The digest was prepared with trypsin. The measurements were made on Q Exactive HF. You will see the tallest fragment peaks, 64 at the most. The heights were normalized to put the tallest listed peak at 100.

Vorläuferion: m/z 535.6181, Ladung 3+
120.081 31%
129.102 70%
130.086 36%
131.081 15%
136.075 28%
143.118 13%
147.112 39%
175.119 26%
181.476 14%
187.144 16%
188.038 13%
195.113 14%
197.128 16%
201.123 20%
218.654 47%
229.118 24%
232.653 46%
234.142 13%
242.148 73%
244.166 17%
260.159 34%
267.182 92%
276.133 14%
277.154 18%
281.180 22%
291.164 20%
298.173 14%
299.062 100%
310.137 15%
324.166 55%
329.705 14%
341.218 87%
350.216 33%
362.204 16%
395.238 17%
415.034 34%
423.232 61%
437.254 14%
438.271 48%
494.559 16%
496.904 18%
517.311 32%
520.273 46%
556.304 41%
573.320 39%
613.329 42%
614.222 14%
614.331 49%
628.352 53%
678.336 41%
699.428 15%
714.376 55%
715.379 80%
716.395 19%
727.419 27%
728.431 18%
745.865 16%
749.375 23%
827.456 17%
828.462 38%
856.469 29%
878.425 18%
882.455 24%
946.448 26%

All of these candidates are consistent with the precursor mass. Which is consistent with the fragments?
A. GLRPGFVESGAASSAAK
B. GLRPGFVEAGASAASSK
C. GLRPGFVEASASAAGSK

Candidate C.

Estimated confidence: 0.99
Peak annotations:
y1 147.112
y2 234.142
y3 291.164
y4 362.204
y6 520.273
y8 678.336
y9 749.375
y10 878.425
b6 628.352
b7 727.419
b8 856.469
y1-H2O 129.102
y1-NH3 130.086
b13-H2O 2+ 613.329
a2 143.118
a7 699.428
imm(F) 120.081
Probably co-isolated: GAILTGPPGTGK, 2+, precursor 534.80. Ions: b3 242.148, y6 556.304, y8 714.376, y9 827.456